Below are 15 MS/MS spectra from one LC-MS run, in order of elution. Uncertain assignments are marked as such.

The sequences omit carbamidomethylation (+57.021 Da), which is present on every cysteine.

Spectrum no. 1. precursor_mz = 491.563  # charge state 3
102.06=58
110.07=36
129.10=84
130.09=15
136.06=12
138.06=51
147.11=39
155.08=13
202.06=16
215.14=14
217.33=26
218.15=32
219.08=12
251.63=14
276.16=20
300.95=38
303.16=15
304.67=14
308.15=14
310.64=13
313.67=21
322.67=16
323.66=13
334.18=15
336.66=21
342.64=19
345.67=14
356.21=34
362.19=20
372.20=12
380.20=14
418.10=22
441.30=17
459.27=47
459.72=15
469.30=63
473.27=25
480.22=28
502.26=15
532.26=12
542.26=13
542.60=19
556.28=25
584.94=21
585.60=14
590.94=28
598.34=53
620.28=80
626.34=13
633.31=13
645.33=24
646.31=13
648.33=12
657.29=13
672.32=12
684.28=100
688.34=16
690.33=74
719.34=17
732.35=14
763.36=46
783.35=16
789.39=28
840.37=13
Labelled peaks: 147.11: y1, 218.15: y2, 684.28: y6, 342.64: y6 2+, 783.35: y7, 840.37: y8, 532.26: b4, 633.31: b5, 690.33: b6, 345.67: b6 2+, 129.10: y1-H2O, 130.09: y1-NH3, 308.15: b5-H2O 2+, 626.34: b6-CH4SO, 672.32: b6-H2O, 336.66: b6-H2O 2+
Peptide call: LRDM[Oxidation]TGVGM[Dioxidation]MDAK [tentative] / LRDM[Oxidation]TGVGMM[Dioxidation]DAK [speculative]
These differ only in where the modification sits.
Neutral mass: 1471.667 Da

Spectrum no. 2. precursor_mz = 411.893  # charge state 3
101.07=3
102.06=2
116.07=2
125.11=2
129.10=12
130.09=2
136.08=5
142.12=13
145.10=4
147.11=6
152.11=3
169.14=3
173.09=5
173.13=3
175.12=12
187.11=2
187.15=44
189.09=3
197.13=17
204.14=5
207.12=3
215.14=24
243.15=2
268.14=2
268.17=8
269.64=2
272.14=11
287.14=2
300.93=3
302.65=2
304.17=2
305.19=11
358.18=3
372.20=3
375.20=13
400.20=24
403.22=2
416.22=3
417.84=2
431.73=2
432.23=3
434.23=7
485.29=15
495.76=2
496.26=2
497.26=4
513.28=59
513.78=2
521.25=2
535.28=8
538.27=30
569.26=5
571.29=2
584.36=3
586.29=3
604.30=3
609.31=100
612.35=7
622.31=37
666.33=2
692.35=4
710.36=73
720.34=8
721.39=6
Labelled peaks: 147.11: y1, 204.14: y2, 305.19: y3, 434.23: y4, 535.28: y5, 268.14: y5 2+, 622.31: y6, 721.39: y7, 272.14: b2, 400.20: b4, 513.28: b5, 612.35: b6, 129.10: y1-H2O, 130.09: y1-NH3, 187.11: y2-NH3, 416.22: y4-H2O, 604.30: y6-H2O, 302.65: y6-H2O 2+, 496.26: b5-NH3, 372.20: a4, 485.29: a5, 584.36: a6, 102.06: imm E
Peptide call: RN[Deamidated]GALVSTETGK [good]
PTMs: deamidation on N2
Neutral mass: 1232.657 Da

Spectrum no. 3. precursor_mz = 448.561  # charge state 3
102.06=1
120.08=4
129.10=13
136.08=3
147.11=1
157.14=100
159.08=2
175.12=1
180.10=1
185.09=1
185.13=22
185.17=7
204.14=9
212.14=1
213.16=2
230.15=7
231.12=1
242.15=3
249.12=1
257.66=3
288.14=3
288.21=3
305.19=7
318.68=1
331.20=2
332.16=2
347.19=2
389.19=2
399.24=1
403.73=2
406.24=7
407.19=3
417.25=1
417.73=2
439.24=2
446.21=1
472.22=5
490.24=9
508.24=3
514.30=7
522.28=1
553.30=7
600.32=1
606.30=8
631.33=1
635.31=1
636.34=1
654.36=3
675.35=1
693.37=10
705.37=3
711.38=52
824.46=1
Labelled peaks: 175.12: y1, 288.21: y2, 417.25: y3, 514.30: y4, 257.66: y4 2+, 399.24: y3-H2O, 522.28: b4-CH4SO, 102.06: imm E, 120.08: imm F, 136.08: imm Y
Peptide call: KYFM[Oxidation]ENPELR as its M+1 isotope [fair]
Neutral mass: 1342.661 Da (M+1 peak)

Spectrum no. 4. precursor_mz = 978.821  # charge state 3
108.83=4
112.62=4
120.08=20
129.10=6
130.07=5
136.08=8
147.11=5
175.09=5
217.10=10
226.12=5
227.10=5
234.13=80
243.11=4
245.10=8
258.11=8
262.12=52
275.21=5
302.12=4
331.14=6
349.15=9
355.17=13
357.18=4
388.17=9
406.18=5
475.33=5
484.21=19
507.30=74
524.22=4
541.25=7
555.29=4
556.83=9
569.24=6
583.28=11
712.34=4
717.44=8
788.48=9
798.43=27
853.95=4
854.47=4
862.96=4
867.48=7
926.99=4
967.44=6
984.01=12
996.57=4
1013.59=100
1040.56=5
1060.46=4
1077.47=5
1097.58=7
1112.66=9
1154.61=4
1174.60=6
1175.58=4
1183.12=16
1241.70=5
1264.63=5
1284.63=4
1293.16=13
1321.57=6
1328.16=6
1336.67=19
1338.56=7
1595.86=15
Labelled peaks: 147.11: y1, 275.21: y2, 475.33: y4, 717.44: y6, 788.48: y7, 1013.59: y9, 507.30: y9 2+, 1112.66: y10, 556.83: y10 2+, 1241.70: y11, 1595.86: y14, 798.43: y14 2+, 862.96: y15 2+, 926.99: y16 2+, 984.01: y17 2+, 1040.56: y18 2+, 1097.58: y19 2+, 1154.61: y20 2+, 1183.12: y21 2+, 1264.63: y22 2+, 1293.16: y23 2+, 1336.67: y24 2+, 262.12: b2, 349.15: b3, 406.18: b4, 569.24: b5, 967.44: b9, 129.10: y1-H2O, 996.57: y9-NH3, 853.95: y15-H2O 2+, 1174.60: y21-NH3 2+, 1284.63: y23-NH3 2+, 1328.16: y24-NH3 2+, 245.10: b2-NH3, 331.14: b3-H2O, 388.17: b4-H2O, 1321.57: b12-NH3, 234.13: a2, 541.25: a5, 226.12: internal PQ, 227.10: internal EP, 243.11: internal NQ, 258.11: internal QE, 355.17: internal QEP, 357.18: internal QEV, 484.21: internal QEPE, 583.28: internal PEQEV, 120.08: imm F, 136.08: imm Y
Peptide call: NFSGYGNNLNQEPEQEVPQANQSLKK as its M+1 isotope [firm]
PTMs: none
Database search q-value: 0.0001
Neutral mass: 2933.441 Da (M+1 peak)

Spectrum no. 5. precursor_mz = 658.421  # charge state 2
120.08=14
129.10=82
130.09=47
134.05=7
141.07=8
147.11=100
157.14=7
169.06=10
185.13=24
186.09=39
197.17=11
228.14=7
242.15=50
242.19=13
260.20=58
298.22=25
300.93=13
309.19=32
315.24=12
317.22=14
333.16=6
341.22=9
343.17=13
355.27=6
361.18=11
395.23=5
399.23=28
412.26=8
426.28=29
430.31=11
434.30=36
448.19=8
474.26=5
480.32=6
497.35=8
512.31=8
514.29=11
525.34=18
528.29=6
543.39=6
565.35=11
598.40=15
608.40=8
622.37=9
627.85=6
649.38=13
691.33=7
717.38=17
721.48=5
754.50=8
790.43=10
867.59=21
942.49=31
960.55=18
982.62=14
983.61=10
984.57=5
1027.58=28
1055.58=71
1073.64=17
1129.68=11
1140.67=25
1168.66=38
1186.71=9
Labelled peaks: 147.11: y1, 960.55: y10, 1073.64: y11, 1186.71: y12, 242.19: b2, 355.27: b3, 129.10: y1-H2O, 130.09: y1-NH3
Peptide call: KLIGIDLGGTTVK as its M+1 isotope [fair]
Neutral mass: 1314.827 Da (M+1 peak)

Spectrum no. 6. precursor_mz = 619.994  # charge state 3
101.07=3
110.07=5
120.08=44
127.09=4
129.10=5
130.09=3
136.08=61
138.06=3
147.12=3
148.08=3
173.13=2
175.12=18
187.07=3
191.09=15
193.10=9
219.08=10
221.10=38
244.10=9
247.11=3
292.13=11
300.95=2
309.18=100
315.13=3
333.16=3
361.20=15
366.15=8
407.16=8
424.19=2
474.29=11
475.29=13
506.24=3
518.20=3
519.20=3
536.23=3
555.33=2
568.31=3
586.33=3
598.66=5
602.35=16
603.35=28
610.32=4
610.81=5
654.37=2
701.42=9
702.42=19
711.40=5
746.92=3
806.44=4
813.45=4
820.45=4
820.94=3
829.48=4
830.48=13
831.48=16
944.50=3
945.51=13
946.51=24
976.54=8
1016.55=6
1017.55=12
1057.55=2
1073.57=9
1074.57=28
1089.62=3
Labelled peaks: 147.12: y1, 555.33: y5, 806.44: y7, 976.54: y9, 1089.62: y10, 654.37: y12 2+, 711.40: y13 2+, 746.92: y14 2+, 820.45: y15 2+, 219.08: b2, 366.15: b3, 129.10: y1-H2O, 130.09: y1-NH3, 191.09: a2, 598.66: precursor-CH4SO 3+, 110.07: imm H, 120.08: imm F
Peptide call: M[Oxidation]AFANAFLGINHSIAHK [good]
PTMs: oxidation on M1
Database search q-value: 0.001
Neutral mass: 1856.960 Da

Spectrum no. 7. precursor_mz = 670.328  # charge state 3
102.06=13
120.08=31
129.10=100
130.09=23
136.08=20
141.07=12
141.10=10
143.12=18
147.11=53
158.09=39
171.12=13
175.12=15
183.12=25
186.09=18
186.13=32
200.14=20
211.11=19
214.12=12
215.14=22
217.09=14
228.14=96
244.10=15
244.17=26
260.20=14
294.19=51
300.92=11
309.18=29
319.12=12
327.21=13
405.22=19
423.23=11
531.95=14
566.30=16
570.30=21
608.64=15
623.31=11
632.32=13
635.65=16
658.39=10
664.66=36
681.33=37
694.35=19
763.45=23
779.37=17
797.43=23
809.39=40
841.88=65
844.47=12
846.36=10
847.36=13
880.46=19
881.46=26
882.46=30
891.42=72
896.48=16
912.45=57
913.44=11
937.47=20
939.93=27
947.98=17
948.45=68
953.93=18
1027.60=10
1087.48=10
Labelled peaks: 175.12: y1, 566.30: y4, 681.33: y5, 405.22: y6 2+, 797.43: y13 2+, 570.30: y14 3+, 912.45: y15 2+, 608.64: y15 3+, 947.98: y16 2+, 632.32: y16 3+, 186.09: b2, 1087.48: b10, 158.09: a2, 664.66: precursor-NH3 3+, 102.06: imm E, 136.08: imm Y
Peptide call: NAN[Deamidated]DSRVEEALKDVYER [fair]
Neutral mass: 2007.962 Da

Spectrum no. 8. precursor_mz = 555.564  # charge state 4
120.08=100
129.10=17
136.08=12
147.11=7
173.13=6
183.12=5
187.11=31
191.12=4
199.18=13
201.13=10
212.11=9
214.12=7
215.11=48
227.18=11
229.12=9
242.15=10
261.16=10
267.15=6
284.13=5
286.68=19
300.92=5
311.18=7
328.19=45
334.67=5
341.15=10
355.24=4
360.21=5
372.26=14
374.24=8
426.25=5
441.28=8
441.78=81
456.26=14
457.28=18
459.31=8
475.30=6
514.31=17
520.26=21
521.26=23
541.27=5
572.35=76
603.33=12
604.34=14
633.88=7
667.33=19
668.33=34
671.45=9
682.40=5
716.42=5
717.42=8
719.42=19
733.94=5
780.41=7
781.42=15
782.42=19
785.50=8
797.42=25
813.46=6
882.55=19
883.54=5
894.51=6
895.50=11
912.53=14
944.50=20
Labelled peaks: 147.11: y1, 372.26: y3, 912.53: y8, 633.88: y11 2+, 733.94: y13 2+, 129.10: y1-H2O, 355.24: y3-NH3, 894.51: y8-H2O, 895.50: y8-NH3, 136.08: imm Y
Peptide call: YTGTDLTSILQLPAEKDPKK as its M+1 isotope [fair]
Neutral mass: 2218.227 Da (M+1 peak)

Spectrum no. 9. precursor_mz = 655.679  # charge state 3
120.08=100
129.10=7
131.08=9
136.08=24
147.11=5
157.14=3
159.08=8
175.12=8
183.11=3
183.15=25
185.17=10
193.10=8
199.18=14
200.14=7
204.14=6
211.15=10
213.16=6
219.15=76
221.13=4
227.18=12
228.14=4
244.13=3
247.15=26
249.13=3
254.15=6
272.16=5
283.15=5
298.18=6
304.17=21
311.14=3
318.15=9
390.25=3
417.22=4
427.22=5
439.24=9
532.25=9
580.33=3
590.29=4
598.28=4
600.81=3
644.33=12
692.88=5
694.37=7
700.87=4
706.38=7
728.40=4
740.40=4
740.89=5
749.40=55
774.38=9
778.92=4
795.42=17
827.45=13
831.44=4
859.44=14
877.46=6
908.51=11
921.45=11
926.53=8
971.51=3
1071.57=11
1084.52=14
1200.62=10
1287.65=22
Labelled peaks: 175.12: y1, 580.33: y4, 694.37: y5, 795.42: y6, 908.51: y7, 1071.57: y8, 1200.62: y9, 600.81: y9 2+, 1287.65: y10, 644.33: y10 2+, 700.87: y11 2+, 749.40: y12 2+, 859.44: y14 2+, 247.15: b2, 304.17: b3, 740.40: y12-H2O 2+, 740.89: y12-NH3 2+, 219.15: a2, 183.15: internal PI-CO, 211.15: internal PI, 298.18: internal PIS, 318.15: internal GYP, 417.22: internal VGYP, 427.22: internal PISE, 590.29: internal PISEY, 120.08: imm F, 136.08: imm Y
Peptide call: FVGYPISEYLTNYNKR as its M+1 isotope [firm]
PTMs: none
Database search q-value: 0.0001
Neutral mass: 1964.015 Da (M+1 peak)

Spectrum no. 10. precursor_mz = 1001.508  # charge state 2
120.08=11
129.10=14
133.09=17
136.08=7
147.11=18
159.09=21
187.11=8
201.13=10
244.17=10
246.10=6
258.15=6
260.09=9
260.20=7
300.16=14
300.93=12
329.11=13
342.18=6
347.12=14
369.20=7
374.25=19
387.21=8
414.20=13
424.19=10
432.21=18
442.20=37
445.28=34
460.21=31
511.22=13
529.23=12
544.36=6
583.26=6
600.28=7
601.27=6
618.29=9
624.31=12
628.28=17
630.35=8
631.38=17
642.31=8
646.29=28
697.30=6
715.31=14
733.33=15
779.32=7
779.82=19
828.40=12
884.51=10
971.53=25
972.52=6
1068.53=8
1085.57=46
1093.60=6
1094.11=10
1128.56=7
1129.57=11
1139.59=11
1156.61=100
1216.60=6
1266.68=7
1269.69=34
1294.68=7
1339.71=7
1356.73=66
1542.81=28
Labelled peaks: 147.11: y1, 260.20: y2, 374.25: y3, 445.28: y4, 544.36: y5, 631.38: y6, 971.53: y10, 1085.57: y11, 1156.61: y12, 1269.69: y13, 1356.73: y14, 1542.81: y15, 347.12: b4, 460.21: b5, 646.29: b6, 733.33: b7, 129.10: y1-H2O, 1139.59: y12-NH3, 1339.71: y14-NH3, 329.11: b4-H2O, 442.20: b5-H2O, 628.28: b6-H2O, 715.31: b7-H2O, 828.40: b8-H2O, 432.21: a5, 618.29: a6, 187.11: internal VS, 201.13: internal SL, 258.15: internal SVA, 369.20: internal SLW-H2O, 387.21: internal SLW, 159.09: imm W
Peptide call: SGDSLWSIANSN[Ammonia-loss]GVSVANLK [fair]
Neutral mass: 2001.001 Da

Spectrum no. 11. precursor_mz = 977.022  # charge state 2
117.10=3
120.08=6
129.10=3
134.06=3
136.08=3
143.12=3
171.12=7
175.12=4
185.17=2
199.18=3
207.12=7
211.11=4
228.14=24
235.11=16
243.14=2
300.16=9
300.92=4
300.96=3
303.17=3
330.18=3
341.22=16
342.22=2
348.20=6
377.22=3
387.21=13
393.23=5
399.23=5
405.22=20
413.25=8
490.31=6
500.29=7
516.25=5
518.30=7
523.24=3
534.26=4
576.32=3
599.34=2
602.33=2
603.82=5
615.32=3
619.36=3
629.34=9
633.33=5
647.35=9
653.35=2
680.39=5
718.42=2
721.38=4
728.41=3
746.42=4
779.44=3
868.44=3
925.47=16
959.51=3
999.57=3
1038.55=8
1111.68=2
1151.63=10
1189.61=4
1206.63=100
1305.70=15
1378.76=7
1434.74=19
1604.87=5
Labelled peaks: 175.12: y1, 393.23: y3, 680.39: y6, 779.44: y7, 1206.63: y11, 603.82: y11 2+, 1305.70: y12, 653.35: y12 2+, 1434.74: y13, 235.11: b2, 348.20: b3, 405.22: b4, 518.30: b5, 647.35: b6, 746.42: b7, 576.32: y5-NH3, 1189.61: y11-NH3, 330.18: b3-H2O, 387.21: b4-H2O, 500.29: b5-H2O, 629.34: b6-H2O, 728.41: b7-H2O, 207.12: a2, 377.22: a4, 490.31: a5, 718.42: a7, 143.12: internal IG-CO, 171.12: internal IG, 243.14: internal IE, 300.16: internal GIE, 399.23: internal GIEV, 413.25: internal IGIE, 120.08: imm F
Peptide call: SFIGIEVPNSEVSTVAFR as its M+1 isotope [firm]
PTMs: none
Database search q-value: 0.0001
Neutral mass: 1952.029 Da (M+1 peak)

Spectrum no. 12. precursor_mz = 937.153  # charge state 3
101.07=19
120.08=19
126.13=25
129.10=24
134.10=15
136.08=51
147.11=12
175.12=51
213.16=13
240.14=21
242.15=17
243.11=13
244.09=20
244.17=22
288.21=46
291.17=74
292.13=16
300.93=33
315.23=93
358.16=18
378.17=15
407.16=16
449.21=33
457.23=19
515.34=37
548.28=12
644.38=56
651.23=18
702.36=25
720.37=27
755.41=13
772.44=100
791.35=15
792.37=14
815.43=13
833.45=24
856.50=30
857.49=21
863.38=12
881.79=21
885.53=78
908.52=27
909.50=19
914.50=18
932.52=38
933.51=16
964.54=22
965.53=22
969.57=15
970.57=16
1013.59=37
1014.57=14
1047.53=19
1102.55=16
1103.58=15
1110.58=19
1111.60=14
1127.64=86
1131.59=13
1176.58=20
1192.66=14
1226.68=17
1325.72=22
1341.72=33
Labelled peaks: 175.12: y1, 288.21: y2, 515.34: y4, 644.38: y5, 772.44: y6, 885.53: y7, 1013.59: y8, 1127.64: y9, 1341.72: y11, 720.37: b6, 833.45: b7, 932.52: b8, 1176.58: b10, 755.41: y6-NH3, 240.14: b2-H2O, 702.36: b6-H2O, 815.43: b7-H2O, 213.16: internal VL, 242.15: internal QL, 243.11: internal NQ, 244.09: internal QD, 292.13: internal YQ, 101.07: imm Q, 120.08: imm F, 136.08: imm Y
Peptide call: EKFSEVLVDEYQDVNQLQENIIR as its M+1 isotope [good]
PTMs: none
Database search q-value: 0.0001
Neutral mass: 2808.437 Da (M+1 peak)

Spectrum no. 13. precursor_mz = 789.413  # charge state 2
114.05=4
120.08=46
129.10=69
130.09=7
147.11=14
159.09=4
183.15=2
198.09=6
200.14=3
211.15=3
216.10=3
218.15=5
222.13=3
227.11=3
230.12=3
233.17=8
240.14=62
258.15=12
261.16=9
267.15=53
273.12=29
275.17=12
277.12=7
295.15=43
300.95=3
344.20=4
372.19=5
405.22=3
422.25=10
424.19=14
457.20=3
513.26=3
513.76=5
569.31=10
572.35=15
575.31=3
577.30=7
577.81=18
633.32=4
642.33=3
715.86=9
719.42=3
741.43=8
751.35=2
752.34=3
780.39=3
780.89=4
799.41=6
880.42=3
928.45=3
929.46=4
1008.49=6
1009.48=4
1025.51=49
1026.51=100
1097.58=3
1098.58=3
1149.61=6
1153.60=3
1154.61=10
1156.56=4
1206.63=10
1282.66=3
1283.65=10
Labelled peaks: 147.11: y1, 261.16: y2, 572.35: y5, 719.42: y6, 1149.61: y10, 575.31: y10 2+, 1206.63: y11, 216.10: b2, 273.12: b3, 372.19: b4, 129.10: y1-H2O, 130.09: y1-NH3, 198.09: b2-H2O, 344.20: a4, 780.89: precursor-NH3 2+, 120.08: imm F
Peptide call: [Carbamyl]-TAGVGPADFFPTLNK [good]
PTMs: carbamylation on the N-terminus
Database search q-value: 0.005
Neutral mass: 1576.811 Da

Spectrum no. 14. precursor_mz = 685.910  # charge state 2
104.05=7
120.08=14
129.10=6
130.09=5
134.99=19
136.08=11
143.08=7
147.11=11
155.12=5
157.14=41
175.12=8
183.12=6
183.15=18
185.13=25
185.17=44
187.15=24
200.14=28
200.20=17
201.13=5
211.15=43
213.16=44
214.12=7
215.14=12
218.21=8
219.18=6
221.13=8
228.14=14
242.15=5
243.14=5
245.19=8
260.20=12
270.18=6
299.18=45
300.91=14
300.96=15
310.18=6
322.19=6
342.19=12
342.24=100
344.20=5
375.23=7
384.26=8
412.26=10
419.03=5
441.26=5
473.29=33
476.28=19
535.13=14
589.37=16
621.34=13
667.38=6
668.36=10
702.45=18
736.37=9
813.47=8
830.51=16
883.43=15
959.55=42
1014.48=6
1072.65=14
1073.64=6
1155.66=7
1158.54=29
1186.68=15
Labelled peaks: 147.11: y1, 260.20: y2, 375.23: y3, 476.28: y4, 589.37: y5, 702.45: y6, 830.51: y7, 959.55: y8, 1072.65: y9, 1186.68: y10, 185.13: b2, 299.18: b3, 412.26: b4, 129.10: y1-H2O, 130.09: y1-NH3, 157.14: a2, 384.26: a4
Peptide call: ALNIEQIITDLK [fair]
Neutral mass: 1369.805 Da

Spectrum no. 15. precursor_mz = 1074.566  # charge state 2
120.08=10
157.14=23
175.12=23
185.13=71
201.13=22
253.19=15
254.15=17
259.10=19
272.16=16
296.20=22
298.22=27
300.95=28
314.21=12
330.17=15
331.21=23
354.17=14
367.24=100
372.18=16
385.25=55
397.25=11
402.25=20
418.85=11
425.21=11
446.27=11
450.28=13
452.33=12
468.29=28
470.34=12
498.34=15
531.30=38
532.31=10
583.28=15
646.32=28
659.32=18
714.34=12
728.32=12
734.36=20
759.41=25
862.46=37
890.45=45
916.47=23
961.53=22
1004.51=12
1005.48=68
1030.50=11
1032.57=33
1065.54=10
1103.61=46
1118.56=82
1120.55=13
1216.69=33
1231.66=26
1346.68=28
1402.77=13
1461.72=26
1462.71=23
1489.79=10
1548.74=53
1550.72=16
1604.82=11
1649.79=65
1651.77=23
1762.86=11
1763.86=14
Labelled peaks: 175.12: y1, 402.25: y4, 531.30: y5, 759.41: y7, 890.45: y8, 1005.48: y9, 1118.56: y10, 1231.66: y11, 1346.68: y12, 1461.72: y13, 1548.74: y14, 1649.79: y15, 185.13: b2, 298.22: b3, 385.25: b4, 498.34: b5, 916.47: b9, 367.24: b4-H2O, 157.14: a2, 470.34: a5, 1065.54: precursor-NH3 2+, 201.13: internal LS, 254.15: internal ALS-H2O, 272.16: internal ALS, 296.20: internal LSL-H2O, 314.21: internal LSL
Peptide call: IALSLTSDDILDMLDEAGVR as its M+1 isotope [firm]
PTMs: none
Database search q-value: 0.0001
Neutral mass: 2147.117 Da (M+1 peak)

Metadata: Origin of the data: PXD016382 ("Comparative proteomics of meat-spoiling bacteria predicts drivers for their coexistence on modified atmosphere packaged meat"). The sample: material: bacterial cells; medium: meat simulation medium; time: exponential growth phase. enzyme=trypsin. Fragmentation: HCD; instrument: Q Exactive HF-X.